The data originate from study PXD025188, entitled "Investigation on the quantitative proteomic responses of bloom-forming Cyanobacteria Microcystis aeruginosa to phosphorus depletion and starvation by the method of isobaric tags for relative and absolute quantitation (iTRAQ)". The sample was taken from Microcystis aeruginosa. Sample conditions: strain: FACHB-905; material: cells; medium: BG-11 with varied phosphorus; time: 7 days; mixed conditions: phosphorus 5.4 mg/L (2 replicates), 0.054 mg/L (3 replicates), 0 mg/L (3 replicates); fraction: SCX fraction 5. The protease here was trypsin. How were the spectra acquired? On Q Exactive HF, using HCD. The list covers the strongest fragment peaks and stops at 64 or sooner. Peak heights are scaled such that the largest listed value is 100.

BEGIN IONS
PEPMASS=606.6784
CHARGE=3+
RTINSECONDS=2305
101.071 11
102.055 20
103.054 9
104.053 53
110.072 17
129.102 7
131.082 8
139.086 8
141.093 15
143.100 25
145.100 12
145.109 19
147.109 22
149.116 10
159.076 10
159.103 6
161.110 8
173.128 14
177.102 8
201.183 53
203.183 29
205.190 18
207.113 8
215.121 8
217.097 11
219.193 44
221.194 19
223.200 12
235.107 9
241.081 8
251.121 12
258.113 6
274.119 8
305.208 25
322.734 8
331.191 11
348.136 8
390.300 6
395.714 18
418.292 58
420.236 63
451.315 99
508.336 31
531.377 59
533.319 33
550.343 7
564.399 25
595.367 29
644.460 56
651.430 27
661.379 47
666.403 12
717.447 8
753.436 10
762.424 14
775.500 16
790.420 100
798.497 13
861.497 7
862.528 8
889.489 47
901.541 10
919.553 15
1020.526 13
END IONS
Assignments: 451.315 y1 +K[iTRAQ8plex] | 564.399 y2 +I | 651.430 y3 +S | 798.497 y4 +F | 420.236 b1 +[iTRAQ8plex]-D | 533.319 b2 +L | 661.379 b3 +Q | 790.420 b4 +E | 889.489 b5 +V | 1020.526 b6 +M | 762.424 a4 | 861.497 a5 | 101.071 imm. Q | 102.055 imm. E | 104.053 imm. M | 305.208 cleaved tag
Assignment: [iTRAQ8plex]-DLQEVMFSIK[iTRAQ8plex]
Estimated confidence: confident
Lower-ranked matches: n/a
Modifications: an iTRAQ 8-plex tag on the N-terminus and an iTRAQ 8-plex tag on K10; Elemental formula: C68[13C]14H136N18[15N]2O23S; Mass error: -4.6 ppm; Share of listed intensity explained: 42%; Backbone bonds with an ion: 9 of 9; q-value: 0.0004; Neutral mass: 1817.013 Da
Probably co-isolated: [iTRAQ8plex]-LILMSGFSASGK[iTRAQ8plex] [z=3] - 508.336 y2 | 531.377 b2 | 595.367 y3 | 644.460 b3 | 666.403 y4 | 753.436 y5 | 775.500 b4 | 862.528 b5 | 919.553 b6